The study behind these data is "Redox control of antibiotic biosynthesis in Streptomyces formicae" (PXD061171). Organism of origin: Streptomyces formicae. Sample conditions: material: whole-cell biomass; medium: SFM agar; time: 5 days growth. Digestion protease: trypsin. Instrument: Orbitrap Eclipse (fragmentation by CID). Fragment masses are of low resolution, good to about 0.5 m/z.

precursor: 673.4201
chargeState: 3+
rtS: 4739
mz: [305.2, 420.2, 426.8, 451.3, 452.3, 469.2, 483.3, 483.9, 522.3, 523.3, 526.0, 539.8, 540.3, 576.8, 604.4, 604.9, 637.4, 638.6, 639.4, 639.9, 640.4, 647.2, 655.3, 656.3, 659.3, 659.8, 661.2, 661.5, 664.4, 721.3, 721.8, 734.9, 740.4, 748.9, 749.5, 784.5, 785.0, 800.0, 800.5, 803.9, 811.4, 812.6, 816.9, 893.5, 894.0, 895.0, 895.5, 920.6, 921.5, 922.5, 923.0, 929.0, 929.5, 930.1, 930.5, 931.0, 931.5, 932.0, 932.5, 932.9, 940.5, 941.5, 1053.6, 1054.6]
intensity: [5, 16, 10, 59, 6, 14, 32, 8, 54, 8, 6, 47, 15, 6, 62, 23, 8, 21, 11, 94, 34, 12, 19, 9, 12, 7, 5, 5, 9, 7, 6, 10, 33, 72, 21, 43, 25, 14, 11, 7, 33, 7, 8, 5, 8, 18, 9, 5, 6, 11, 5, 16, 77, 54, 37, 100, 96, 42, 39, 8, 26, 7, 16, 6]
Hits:
- (+304.21)-DK(+304.21)IIEAAFAK(+304.21) 99%
Modifications: a TMTpro tag on the N-terminus, a TMTpro tag on K2 and a TMTpro tag on K10 | Elemental formula: C75[13C]21H159N15[15N]6O24 | Monoisotopic mass: 2017.2393 Da | Bonds covered: 8 of 9 | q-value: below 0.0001 | Stretches of unproven order: A7-F8
Identified fragments:
451.3: y1
522.3: y2
740.4: y4
811.4: y5
940.5: y6
1053.6: y7
800.0: y9++
420.2: b1
426.8: b2++
483.3: b3++
539.8: b4++
604.4: b5++
639.9: b6++
748.9: b8++
784.5: b9++
922.5: y6-H2O
452.3: y1 isotope
523.3: y2 isotope
812.6: y5 isotope
941.5: y6 isotope
1054.6: y7 isotope